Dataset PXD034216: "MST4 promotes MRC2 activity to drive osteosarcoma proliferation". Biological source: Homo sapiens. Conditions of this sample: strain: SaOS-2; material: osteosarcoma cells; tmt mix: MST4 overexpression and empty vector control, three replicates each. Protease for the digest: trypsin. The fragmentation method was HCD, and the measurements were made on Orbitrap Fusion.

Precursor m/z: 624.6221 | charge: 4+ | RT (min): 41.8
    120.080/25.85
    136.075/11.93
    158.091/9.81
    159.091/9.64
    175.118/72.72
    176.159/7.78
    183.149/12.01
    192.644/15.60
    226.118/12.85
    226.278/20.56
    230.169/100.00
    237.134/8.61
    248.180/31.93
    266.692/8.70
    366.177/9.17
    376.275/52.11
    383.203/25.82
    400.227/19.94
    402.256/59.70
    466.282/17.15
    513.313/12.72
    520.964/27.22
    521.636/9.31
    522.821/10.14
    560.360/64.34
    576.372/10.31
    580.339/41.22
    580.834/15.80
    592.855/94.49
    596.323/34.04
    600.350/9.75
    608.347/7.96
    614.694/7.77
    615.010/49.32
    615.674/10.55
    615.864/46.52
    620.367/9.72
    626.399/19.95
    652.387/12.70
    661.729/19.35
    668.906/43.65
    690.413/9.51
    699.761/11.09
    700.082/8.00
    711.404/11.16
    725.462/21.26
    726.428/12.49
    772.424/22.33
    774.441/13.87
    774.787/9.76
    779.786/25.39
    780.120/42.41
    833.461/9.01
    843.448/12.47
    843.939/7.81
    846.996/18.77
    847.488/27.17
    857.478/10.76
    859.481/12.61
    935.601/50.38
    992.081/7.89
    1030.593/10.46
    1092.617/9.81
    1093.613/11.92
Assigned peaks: 175.12 (y1), 400.23 (y3), 513.31 (y4), 626.40 (y5), 725.46 (y6), 935.60 (y8), 668.91 (y12²⁺), 726.43 (y13²⁺), 847.00 (y15²⁺), 402.26 (b3²⁺), 466.28 (b4²⁺), 522.82 (b5²⁺), 580.34 (b6²⁺), 520.96 (b10³⁺), 992.08 (b14²⁺), 661.73 (b14³⁺), 158.09 (y1-NH3), 383.20 (y3-NH3), 774.44 (y14-NH3²⁺), 772.42 (b10-NH3²⁺), 620.37 (prec-NH3⁴⁺), 230.17 (cleaved tag)
Sequence: [TMT6plex]-TK[TMT6plex]DQLDSTGRPLVILPQR [0.99]
Formula: C104[13C]8H193N29[15N]2O32; Calculated mass: 2494.4637 Da; Explained intensity: 43%; Cleavages seen: 10 of 17; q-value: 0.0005; From protein: Transcription termination factor 2 (TTF2, Q9UNY4); Species: Homo sapiens; Precursor neutral mass: 2494.459 Da